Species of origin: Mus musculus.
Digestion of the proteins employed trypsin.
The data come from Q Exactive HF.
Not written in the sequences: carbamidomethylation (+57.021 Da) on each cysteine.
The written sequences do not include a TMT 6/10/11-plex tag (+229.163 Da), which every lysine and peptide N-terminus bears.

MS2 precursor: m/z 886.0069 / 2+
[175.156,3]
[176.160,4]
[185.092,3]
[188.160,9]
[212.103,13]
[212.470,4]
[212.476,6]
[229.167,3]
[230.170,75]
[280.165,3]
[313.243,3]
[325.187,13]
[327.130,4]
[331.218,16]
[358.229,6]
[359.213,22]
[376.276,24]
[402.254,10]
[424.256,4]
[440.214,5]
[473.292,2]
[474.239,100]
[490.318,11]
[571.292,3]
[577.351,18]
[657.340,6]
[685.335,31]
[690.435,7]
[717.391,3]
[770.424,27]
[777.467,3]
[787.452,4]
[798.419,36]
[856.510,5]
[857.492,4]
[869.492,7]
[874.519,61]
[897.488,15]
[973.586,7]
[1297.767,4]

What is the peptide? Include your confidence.
EDPNLVPSISNK
Conf.: firm
Not ruled out: none close

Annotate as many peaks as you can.
y(1) 376.276 | y(2) 490.318 | y(3) 577.351 | y(4) 690.435 | y(5) 777.467 | y(6) 874.519 | y(7) 973.586 | y(10) 1297.767 | b(1) 359.213 | b(2) 474.239 | b(3) 571.292 | b(4) 685.335 | b(5) 798.419 | b(6) 897.488 | y(2)-17 473.292 | y(6)-18 856.510 | y(6)-17 857.492 | a(1) 331.218 | a(4) 657.340 | a(5) 770.424 | a(6) 869.492 | int PS 185.092 | int PN 212.103 | int PNL 325.187 | int DPN 327.130 | int PNLV 424.256 | int DPNL 440.214 | whole tag 230.170

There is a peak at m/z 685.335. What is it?
The signal at m/z 685.335 corresponds to b(4), namely the first 4 residues (EDPN), charge 1+.